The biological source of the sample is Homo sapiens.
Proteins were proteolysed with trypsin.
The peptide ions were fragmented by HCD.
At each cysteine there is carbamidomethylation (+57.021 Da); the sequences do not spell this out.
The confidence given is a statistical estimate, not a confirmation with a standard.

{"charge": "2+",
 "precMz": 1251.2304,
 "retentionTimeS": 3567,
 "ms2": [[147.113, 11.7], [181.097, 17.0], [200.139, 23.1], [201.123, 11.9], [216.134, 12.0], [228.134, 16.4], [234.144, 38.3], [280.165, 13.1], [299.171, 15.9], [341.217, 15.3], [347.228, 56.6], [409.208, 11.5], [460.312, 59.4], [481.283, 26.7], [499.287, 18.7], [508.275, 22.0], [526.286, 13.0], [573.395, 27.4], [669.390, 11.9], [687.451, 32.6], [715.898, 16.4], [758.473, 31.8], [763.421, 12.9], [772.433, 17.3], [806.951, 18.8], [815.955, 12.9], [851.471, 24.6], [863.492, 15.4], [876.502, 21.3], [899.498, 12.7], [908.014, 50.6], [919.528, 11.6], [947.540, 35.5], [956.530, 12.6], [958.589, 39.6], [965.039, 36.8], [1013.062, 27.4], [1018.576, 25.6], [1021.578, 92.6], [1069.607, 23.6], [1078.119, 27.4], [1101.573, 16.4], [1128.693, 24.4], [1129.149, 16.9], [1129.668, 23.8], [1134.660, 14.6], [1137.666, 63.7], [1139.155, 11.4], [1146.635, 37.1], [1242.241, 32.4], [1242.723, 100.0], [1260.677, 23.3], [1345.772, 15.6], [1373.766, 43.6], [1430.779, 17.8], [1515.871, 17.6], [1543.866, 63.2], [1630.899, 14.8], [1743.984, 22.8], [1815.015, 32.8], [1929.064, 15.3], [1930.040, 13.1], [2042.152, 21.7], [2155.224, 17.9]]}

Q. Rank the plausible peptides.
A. NIPRGPQLAAQNLGISLANLLLSK (0.99)

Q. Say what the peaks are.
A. 147.113: y1+, 234.144: y2+, 347.228: y3+, 460.312: y4+, 573.395: y5+, 758.473: y7+, 958.589: y9+, 1128.693: y11+, 1137.666: y22++, 228.134: b2+, 481.283: b4+, 763.421: b7+, 876.502: b8+, 947.540: b9+, 1018.576: b10+, 1146.635: b11+, 1260.677: b12+, 1373.766: b13+, 1430.779: b14+, 715.898: b14++, 1543.866: b15+, 772.433: b15++, 1630.899: b16+, 815.955: b16++, 1743.984: b17+, 1815.015: b18+, 908.014: b18++, 1929.064: b19+, 965.039: b19++, 2042.152: b20+, 1021.578: b20++, 2155.224: b21+, 1078.119: b21++, 1134.660: b22++, 216.134: y2-H2O+, 1129.149: y22-NH3++, 806.951: b16-H2O++, 863.492: b17-H2O++, 899.498: b18-NH3++, 956.530: b19-NH3++, 1013.062: b20-NH3++, 1069.607: b21-NH3++, 200.139: a2+, 1345.772: a13+, 1515.871: a15+, 1242.723: precursor-NH3++, 201.123: internal IS, 299.171: internal LAN, 341.217: internal NLL